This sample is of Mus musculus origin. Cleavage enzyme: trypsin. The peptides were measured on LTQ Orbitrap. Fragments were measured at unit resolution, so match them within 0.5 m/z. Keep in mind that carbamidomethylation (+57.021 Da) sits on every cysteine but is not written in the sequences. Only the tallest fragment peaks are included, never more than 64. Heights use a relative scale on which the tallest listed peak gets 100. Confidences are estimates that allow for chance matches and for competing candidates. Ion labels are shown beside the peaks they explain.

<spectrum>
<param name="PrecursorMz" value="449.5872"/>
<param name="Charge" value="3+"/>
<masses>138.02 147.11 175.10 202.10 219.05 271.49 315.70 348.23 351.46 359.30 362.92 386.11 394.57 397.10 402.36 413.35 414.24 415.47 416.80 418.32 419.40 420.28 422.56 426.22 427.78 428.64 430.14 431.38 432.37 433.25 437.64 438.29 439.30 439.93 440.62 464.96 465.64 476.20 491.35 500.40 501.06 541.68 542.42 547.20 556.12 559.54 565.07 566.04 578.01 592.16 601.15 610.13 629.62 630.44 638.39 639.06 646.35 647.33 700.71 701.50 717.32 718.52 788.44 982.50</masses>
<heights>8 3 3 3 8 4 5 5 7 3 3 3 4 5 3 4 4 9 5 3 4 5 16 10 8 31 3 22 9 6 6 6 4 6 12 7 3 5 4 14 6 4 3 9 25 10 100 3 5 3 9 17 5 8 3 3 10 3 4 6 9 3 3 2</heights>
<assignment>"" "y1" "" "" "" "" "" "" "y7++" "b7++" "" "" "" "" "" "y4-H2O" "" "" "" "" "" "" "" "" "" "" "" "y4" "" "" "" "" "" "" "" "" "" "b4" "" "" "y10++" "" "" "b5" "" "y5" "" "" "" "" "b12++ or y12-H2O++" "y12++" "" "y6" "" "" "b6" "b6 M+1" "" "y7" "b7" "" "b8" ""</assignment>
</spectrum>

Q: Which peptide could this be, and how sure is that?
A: KAM(+15.99)EAVAAQGKVK
Chance of being right: 0.99

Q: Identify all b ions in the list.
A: b4, b5, b6, b7 and b8.

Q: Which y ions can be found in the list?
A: y1, y4, y5, y6, y7, y10 and y12.